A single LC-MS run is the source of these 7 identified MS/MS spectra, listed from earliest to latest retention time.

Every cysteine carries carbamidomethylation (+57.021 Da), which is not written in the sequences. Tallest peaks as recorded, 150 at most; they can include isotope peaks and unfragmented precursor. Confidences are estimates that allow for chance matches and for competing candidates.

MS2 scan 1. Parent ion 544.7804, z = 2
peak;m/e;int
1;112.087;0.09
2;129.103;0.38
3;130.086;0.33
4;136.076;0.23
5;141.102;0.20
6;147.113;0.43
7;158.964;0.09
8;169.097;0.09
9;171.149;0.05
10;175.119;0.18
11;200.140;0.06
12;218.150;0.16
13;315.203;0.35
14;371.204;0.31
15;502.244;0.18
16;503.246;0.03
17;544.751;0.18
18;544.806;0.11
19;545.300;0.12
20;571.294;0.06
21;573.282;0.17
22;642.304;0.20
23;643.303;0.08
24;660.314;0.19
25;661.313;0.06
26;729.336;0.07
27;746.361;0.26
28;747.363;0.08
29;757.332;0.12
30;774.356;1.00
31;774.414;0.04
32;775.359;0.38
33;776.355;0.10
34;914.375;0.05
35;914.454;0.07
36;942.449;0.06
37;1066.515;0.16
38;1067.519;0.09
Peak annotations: 112.087 imm(R-NH3) | 129.103 y1-H2O | 130.086 y1-NH3 | 141.102 internal PA-CO | 147.113 y1 | 169.097 internal PA | 200.140 y2-H2O | 218.150 y2 | 315.203 y3 | 371.204 b3 | 502.244 b4 | 503.246 b4+i | 573.282 b5 | 642.304 b6-H2O | 643.303 b6-H2O+i | 660.314 b6 | 661.313 b6+i | 746.361 a7 | 747.363 a7+i | 757.332 b7-NH3 | 774.356 b7 | 775.359 b7+i | 914.454 a9 | 942.449 b9
Candidate sequences:
#1 RVDMASNPAK: almost certain, 99%
Calculated mass: 1087.5444 Da; Explained intensity: 78%; Protein match: Tenascin (Tnc, Q80YX1); Organism: Mus musculus

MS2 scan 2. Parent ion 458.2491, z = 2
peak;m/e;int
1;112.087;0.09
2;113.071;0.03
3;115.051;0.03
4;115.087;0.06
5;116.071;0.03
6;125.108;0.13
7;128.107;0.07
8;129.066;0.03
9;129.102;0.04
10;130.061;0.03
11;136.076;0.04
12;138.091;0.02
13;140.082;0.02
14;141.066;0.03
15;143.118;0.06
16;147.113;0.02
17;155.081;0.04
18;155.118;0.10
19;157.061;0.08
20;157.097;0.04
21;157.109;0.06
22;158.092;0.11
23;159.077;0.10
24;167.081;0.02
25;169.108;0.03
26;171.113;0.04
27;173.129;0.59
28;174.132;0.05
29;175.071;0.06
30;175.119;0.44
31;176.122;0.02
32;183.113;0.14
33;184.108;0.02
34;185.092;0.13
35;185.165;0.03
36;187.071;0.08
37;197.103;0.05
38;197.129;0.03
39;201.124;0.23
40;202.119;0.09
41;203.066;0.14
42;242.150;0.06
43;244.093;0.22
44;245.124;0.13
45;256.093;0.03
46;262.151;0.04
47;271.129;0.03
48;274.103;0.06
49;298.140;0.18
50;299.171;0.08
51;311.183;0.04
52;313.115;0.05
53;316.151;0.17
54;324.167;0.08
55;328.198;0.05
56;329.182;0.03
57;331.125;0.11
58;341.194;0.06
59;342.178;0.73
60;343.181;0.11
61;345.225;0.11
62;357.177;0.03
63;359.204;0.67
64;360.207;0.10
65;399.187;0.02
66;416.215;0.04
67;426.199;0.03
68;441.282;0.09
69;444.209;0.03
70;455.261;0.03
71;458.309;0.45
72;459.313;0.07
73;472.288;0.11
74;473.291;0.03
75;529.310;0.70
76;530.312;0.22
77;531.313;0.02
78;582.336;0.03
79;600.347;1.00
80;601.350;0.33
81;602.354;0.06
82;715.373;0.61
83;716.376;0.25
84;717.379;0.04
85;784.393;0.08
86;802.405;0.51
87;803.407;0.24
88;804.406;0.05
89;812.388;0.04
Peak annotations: 112.087 imm(R-NH3) | 129.066 internal AG | 143.118 internal GL-CO | 157.097 internal PS-CO | 157.109 y1-H2O | 158.092 y1-NH3 | 159.077 internal DA-CO | 167.081 internal PS-H2O | 171.113 internal GL | 173.129 a2 | 174.132 a2+i | 175.071 internal SD-CO | 175.119 y1 | 176.122 y1+i | 183.113 b2-H2O | 185.092 internal PS | 187.071 internal DA | 201.124 b2 | 203.066 internal SD | 242.150 internal AGL | 244.093 internal DAG | 245.124 y2-NH3 | 256.093 internal SDA-H2O | 262.151 y2 | 274.103 internal SDA | 298.140 b3-H2O | 316.151 b3 | 331.125 internal SDAG | 341.194 y3-H2O | 342.178 y3-NH3 | 343.181 y3-NH3+i | 357.177 internal DAGL | 359.204 y3 | 360.207 y3+i | 416.215 a5 | 426.199 b5-H2O | 444.209 b5 | 455.261 y4-NH3 | 472.288 y4 | 473.291 y4+i | 529.310 y5 | 530.312 y5+i | 531.313 y5+2i | 582.336 y6-H2O | 600.347 y6 | 601.350 y6+i | 602.354 y6+2i | 715.373 y7 | 716.376 y7+i | 717.379 y7+2i | 784.393 y8-H2O | 802.405 y8 | 803.407 y8+i | 804.406 y8+2i
Candidate sequences:
#1 LSDAGLPSR: almost certain, 99%
Calculated mass: 914.4821 Da; Explained intensity: 81%; Protein match: Keratocan (Kera, O35367); Organism: Mus musculus

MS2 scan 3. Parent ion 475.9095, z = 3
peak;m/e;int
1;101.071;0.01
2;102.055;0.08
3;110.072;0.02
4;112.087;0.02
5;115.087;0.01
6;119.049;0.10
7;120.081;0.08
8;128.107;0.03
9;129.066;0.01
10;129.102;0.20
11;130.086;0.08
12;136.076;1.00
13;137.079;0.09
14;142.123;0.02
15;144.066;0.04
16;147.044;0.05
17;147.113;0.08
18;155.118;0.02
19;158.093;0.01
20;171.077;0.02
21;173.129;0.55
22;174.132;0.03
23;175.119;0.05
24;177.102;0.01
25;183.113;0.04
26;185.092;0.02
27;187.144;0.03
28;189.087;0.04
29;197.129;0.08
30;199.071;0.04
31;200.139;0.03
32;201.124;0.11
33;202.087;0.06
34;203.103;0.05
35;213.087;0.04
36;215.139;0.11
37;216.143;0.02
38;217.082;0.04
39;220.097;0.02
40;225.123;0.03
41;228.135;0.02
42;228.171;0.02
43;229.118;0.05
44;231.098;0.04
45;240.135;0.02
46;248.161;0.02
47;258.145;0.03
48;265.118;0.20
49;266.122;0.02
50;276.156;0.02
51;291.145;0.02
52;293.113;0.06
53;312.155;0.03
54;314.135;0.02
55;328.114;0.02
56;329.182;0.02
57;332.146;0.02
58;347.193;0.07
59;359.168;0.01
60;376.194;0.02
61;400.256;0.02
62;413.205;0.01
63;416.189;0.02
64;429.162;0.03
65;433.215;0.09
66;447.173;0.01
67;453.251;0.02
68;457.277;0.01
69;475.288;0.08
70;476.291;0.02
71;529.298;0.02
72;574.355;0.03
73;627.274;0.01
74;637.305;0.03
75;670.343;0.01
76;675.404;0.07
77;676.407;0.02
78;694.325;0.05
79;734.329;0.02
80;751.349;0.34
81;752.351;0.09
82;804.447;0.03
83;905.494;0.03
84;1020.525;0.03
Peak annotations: 102.055 imm(E) | 129.102 y1-H2O | 130.086 y1-NH3 | 136.076 imm(Y) | 137.079 imm(Y)+i | 147.113 y1 | 258.145 y2-H2O | 265.118 a2 | 266.122 a2+i | 276.156 y2 | 293.113 b2 | 314.135 internal TET-H2O | 329.182 y3-H2O | 332.146 internal TET | 347.193 y3 | 400.256 internal TVKA | 447.173 internal DTET | 453.251 y8²⁺ | 457.277 y4-H2O | 574.355 y5 | 675.404 y6 | 676.407 y6+i | 804.447 y7 | 905.494 y8 | 1020.525 y9
Candidate sequences:
#1 YELDTETVKAEK: almost certain, 99%
Calculated mass: 1424.7035 Da; Explained intensity: 44%

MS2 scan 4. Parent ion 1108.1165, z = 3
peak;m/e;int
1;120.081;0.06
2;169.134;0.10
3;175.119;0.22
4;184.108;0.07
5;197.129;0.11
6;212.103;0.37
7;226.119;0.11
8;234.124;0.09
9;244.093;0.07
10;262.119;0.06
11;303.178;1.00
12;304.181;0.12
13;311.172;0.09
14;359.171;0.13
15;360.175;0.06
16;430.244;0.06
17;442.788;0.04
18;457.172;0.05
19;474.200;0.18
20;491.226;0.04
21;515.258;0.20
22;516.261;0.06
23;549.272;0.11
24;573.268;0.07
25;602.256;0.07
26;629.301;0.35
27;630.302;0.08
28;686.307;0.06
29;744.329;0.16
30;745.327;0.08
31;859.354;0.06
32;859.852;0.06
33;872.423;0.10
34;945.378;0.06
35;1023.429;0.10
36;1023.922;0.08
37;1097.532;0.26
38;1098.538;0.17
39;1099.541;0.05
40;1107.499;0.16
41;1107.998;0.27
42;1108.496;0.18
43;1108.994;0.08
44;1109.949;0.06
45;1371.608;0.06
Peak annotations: 120.081 imm(F) | 169.134 a2 | 175.119 y1 | 184.108 internal PN-CO | 197.129 b2 | 212.103 internal PN | 226.119 internal PQ | 234.124 internal NF-CO | 244.093 internal DQ | 262.119 internal NF | 303.178 y2 | 304.181 y2+i | 311.172 b3 | 359.171 internal PNF | 360.175 internal PNF+i | 474.200 internal PNFD | 515.258 y4 | 516.261 y4+i | 549.272 y9²⁺ | 573.268 b5 | 602.256 internal PNFDQ | 629.301 y5 | 630.302 y5+i | 686.307 y11²⁺ | 744.329 y6 | 745.327 y6+i | 859.354 y14²⁺ | 859.852 y14²⁺+i | 872.423 y7 | 945.378 y16²⁺ | 1023.429 y18²⁺ | 1023.922 y18²⁺+i | 1097.532 y9 | 1098.538 y9+i | 1099.541 y9+2i | 1371.608 y11
Candidate sequences:
#1 VPNFDQSDSDGDGVGDACDNCPQKDNPDQR: highly likely, 90%
Calculated mass: 3321.3171 Da; Explained intensity: 84%

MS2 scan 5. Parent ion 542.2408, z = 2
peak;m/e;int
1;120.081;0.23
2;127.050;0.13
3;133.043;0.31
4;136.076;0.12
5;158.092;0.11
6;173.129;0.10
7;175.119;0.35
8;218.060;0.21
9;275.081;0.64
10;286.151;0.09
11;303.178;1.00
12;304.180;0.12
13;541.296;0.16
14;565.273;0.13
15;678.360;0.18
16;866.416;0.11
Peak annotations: 120.081 imm(F) | 133.043 a1 | 158.092 y1-NH3 | 175.119 y1 | 218.060 b2 | 275.081 b3 | 286.151 y2-NH3 | 303.178 y2 | 304.180 y2+i | 565.273 y4 | 678.360 y5 | 866.416 y7
Candidate sequences:
#1 CGGMLFDQR: almost certain, 99%
Calculated mass: 1082.4637 Da; Explained intensity: 88%; Protein match: Cartilage intermediate layer protein 2 (Cilp2, D3Z7H8); Organism: Mus musculus

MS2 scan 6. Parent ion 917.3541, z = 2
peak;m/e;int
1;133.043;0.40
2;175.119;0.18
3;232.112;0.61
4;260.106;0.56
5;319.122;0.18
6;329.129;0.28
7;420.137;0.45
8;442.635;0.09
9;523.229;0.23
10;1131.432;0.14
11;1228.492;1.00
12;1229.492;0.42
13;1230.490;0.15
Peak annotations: 133.043 a1 | 175.119 y1 | 232.112 a2 | 260.106 b2 | 420.137 b3 | 523.229 y4 | 1131.432 y10 | 1228.492 y11 | 1229.492 y11+i | 1230.490 y11+2i
Candidate sequences:
#1 CVCWPGYSGEDCSTR: highly likely, 90%
Calculated mass: 1832.6916 Da; Explained intensity: 88%

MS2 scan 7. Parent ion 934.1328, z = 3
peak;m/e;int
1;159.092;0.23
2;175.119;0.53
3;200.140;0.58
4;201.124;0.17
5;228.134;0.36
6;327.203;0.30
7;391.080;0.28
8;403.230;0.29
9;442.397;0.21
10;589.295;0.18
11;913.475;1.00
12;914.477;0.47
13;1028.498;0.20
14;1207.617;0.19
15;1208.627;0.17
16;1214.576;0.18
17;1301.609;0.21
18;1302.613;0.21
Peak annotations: 159.092 imm(W) | 175.119 y1 | 200.140 a2 | 201.124 internal VT | 228.134 b2 | 327.203 b3 | 403.230 y3 | 589.295 y5 | 913.475 y8 | 914.477 y8+i | 1028.498 y9 | 1214.576 y10 | 1301.609 y11 | 1302.613 y11+i
Candidate sequences:
#1 NLVTNQVTENTATISWDPVQADIDR: highly likely, 90%
Calculated mass: 2799.3675 Da; Explained intensity: 85%; Protein match: Tenascin-N (Tnn, Q80Z71); Organism: Mus musculus

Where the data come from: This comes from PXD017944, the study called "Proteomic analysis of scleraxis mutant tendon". The sample originates from Mus musculus. The study asks how the tendon lineage factor scleraxis modulates tendon cell activity during growth. Plantaris tendons from wild type and scleraxis mutant mice were collected after 7 and 14 days of mechanical overload (n=4 per group) and analysed by label-free proteomics. Sample details: material: plantaris tendon; genotype: wild type; treatment: mechanical overload; time: 14 days overload; extract: 4 M guanidine-HCl soluble fraction. Protease: trypsin. The instrument was Q Exactive.